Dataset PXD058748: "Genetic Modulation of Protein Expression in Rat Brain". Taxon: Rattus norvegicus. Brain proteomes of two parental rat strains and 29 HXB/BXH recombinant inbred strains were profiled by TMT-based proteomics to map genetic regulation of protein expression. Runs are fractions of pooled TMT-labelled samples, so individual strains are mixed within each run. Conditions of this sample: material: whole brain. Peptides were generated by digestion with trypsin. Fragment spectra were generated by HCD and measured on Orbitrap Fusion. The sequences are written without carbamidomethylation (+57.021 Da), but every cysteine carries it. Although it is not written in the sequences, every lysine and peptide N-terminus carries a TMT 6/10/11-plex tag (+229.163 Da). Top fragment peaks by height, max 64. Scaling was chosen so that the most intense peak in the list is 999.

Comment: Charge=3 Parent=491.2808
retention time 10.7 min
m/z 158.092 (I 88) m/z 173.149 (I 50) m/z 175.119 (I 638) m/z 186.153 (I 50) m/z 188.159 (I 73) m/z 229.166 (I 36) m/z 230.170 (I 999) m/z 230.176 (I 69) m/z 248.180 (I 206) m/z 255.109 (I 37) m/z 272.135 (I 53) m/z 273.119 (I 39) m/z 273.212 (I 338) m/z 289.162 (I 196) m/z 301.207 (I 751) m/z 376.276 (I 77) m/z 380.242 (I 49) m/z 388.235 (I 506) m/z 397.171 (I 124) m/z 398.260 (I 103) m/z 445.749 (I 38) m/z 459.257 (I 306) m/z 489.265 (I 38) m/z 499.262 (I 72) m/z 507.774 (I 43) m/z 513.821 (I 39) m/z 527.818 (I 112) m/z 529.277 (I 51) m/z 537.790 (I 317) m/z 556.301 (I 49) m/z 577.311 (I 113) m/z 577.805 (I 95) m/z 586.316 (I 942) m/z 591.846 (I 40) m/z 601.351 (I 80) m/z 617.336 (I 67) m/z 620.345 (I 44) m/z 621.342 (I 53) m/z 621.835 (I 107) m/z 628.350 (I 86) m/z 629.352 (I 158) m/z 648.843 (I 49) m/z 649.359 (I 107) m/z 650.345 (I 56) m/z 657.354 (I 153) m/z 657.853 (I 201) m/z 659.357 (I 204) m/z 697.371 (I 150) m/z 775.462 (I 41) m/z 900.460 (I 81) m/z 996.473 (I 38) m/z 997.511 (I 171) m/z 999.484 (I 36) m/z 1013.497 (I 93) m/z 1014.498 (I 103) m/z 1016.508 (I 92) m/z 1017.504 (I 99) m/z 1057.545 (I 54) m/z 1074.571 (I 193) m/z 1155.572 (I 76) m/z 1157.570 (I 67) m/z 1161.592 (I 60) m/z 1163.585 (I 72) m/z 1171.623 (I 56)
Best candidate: APPSDKQDR [0.99]
Mods: only the fixed ones
Elemental formula: C57[13C]8H108N16[15N]2O20
Calculated mass: 1470.8196 Da
Error: +0.6 ppm
Measured neutral mass: 1470.821 Da
Order not fixed by the main ion series: none
Labelled peaks: 175.119 (y1), 775.462 (y4), 388.235 (y4 2+), 445.749 (y5 2+), 489.265 (y6 2+), 1074.571 (y7), 537.790 (y7 2+), 1171.623 (y8), 586.316 (y8 2+), 301.207 (b1), 398.260 (b2), 697.371 (b5), 527.818 (b6 2+), 591.846 (b7 2+), 649.359 (b8 2+), 158.092 (y1-NH3), 272.135 (y2-H2O), 273.119 (y2-NH3), 1057.545 (y7-NH3), 529.277 (y7-NH3 2+), 577.311 (y8-H2O 2+), 577.805 (y8-NH3 2+), 273.212 (a1), 397.171 (internal PPSD), 601.351 (internal DKQ), 900.460 (internal PSDKQD), 230.170 (tag ion)